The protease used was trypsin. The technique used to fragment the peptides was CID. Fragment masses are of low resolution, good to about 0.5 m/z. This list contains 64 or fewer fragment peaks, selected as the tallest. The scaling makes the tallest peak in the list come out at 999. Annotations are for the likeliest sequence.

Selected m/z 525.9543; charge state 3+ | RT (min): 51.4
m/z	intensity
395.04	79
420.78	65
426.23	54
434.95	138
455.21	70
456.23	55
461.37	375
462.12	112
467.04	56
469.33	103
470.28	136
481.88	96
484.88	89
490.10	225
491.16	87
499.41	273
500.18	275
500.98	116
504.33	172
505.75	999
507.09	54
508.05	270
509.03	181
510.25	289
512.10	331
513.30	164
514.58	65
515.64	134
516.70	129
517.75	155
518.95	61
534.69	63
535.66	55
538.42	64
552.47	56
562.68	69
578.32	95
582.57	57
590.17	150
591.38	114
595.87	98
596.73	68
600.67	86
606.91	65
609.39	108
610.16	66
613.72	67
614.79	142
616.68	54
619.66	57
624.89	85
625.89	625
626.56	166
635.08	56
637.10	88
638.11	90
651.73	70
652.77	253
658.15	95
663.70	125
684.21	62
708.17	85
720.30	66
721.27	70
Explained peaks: -
Plausible peptides: unidentified